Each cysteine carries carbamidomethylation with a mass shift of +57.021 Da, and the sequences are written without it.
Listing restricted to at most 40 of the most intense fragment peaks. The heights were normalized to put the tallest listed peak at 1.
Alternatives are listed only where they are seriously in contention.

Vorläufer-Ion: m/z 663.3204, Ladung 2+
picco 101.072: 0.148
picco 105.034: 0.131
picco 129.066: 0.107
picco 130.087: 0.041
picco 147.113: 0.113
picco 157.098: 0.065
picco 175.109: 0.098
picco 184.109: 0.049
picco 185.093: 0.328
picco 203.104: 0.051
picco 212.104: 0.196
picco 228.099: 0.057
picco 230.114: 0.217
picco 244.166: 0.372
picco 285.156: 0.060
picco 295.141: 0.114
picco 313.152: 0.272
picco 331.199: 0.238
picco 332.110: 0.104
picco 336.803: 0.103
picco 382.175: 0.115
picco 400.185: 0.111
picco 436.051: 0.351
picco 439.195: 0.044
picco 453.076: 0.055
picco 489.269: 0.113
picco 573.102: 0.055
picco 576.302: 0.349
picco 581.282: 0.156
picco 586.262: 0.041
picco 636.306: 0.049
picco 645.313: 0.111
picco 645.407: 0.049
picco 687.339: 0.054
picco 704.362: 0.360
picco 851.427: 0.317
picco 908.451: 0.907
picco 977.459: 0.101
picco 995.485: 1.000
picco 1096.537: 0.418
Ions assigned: 147.113: y(1) +K, 244.166: y(2) +P, 331.199: y(3) +S, 489.269: y(5) +SA, 576.302: y(6) +S, 704.362: y(7) +Q, 851.427: y(8) +F, 908.451: y(9) +G, 995.485: y(10) +S, 1096.537: y(11) +T, 129.066: b(2) +GA, 230.114: b(3) +T, 130.087: y(1)-NH3, 687.339: y(7)-NH3, 212.104: b(3)-H2O, 313.152: b(4)-H2O, 400.185: b(5)-H2O, 101.072: a(2), 157.098: int. SP-CO, 175.109: int. TT-CO, 185.093: int. SP, 203.104: int. TT
Peptide matches:
1) GATTSGFQSSASPK	near certain
PTMs: none | Formula: C55H88N16O22 | Precursor mass error: +0.3 ppm | Bonds covered: 11 of 13 | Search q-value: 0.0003 | Protein match: Uncharacterized protein (Tc00.1047053508647.190, Q4DV44) | Position in protein: 58-71 | Protein's organism: Trypanosoma cruzi | Observed mass: 1324.626 Da

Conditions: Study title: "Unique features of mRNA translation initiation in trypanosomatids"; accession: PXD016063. The study's record names Leishmania tarentolae and Trypanosoma cruzi strain CL Brener. The study determines the cryo-EM structure of the 43S pre-initiation complex from Trypanosoma cruzi and compares features with mammals. Mass spectrometry identified the protein composition of purified initiation complexes, including a kinetoplastid-specific DDX60-like helicase. Proteolysis was carried out with trypsin. Spectrometer: Q Exactive.